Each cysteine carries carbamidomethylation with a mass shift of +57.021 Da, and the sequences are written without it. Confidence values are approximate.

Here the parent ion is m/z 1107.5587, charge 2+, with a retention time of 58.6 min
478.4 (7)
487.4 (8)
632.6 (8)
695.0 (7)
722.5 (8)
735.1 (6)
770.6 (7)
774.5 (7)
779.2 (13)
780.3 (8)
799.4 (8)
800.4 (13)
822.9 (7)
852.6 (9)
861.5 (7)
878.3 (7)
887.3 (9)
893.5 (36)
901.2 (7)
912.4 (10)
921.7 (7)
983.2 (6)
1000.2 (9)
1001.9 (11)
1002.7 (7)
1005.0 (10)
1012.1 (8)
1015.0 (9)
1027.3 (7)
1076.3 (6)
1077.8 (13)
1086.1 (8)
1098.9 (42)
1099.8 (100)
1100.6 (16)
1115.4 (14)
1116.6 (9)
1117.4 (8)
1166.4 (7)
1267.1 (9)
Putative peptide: NSIDIDREGDTYIVHLPTR - 0.85 / something unlisted - 0.15
PTMs: none | Explained intensity: 41% | Cleavages seen: 4 of 18 | Protein: SPOR domain-containing protein (BK022_16450, A0A1S1P7B6) | Location: 33-51 | Taxon: Methylorubrum extorquens | Measured neutral mass: 2213.103 Da | Residues whose order the peaks leave open: N1-D6, R7-G9, T11-I13, V14-R19
Explained peaks:
722.5  y6
779.2  y13++
1000.2  b9
1098.9  prec-H2O++
1099.8  y9
1100.6  y9 M+1
1115.4  b10

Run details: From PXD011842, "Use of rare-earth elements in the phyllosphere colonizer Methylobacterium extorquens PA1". Sample from Methylorubrum extorquens PA1. Conditions of this sample: strain: PA1; material: bacterial cells. Protease used: trypsin. Mass spectrometer: Orbitrap Fusion. Fragmentation method: HCD. Fragment tolerance: 0.5 m/z.